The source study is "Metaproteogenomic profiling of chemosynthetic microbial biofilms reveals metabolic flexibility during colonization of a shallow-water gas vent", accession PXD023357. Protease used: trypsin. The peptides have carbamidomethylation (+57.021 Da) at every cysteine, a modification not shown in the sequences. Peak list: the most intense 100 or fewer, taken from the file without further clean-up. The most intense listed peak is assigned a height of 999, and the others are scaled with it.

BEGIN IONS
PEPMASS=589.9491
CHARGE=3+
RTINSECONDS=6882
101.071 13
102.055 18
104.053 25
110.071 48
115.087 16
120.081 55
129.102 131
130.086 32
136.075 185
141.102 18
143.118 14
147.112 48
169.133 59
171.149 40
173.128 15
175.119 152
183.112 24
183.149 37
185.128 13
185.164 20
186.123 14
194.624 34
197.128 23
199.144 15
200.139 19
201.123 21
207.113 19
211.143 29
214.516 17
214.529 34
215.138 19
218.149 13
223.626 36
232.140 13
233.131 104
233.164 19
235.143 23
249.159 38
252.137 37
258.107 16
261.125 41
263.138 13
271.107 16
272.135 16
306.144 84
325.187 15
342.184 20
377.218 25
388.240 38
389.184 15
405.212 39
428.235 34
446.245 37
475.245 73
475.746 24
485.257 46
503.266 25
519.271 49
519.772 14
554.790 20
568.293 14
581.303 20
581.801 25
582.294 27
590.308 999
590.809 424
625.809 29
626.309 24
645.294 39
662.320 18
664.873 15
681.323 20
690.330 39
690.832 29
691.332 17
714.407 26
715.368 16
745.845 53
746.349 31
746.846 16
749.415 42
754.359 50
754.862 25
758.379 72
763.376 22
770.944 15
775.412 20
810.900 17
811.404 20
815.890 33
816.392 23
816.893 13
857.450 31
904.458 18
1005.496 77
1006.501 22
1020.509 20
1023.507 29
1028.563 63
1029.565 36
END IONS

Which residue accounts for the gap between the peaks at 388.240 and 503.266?
The interval measures 115.026 and matches asparagine (N) with deamidation, residue mass 115.027.

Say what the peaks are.
175.119: y1, 388.240: y3, 194.624: y3^2, 503.266: y4, 252.137: y4^2, 475.245: y8^2, 582.294: y10^2, 625.809: y11^2, 690.330: y12^2, 754.359: y13^2, 810.900: y14^2, 261.125: b2, 389.184: b3, 485.257: y4-H2O, 681.323: y12-H2O^2, 745.845: y13-NH3^2, 197.128: b2-CH4SO, 325.187: b3-CH4SO, 233.131: a2, 101.071: imm. Q, 102.055: imm. E, 104.053: imm. M, 120.081: imm. F, 475.746: y8^2 13C, 626.309: y11^2 13C, 690.832: y12^2 13C, 691.332: y12^2 13C2, 746.349: y13-NH3^2 13C, 746.846: y13-NH3^2 13C2, 754.862: y13^2 13C, 811.404: y14^2 13C

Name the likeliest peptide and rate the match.
1) M[Oxidation]LQESVDALFDN[Deamidated]GRR, 99%

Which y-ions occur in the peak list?
y1, y3, y4, y8, y10, y11, y12, y13 and y14.

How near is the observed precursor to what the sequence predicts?
Calculated m/z 589.9492 implies an error of -0.2 ppm.

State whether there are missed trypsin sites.
Missed cleavages: 1; C-terminal to R14.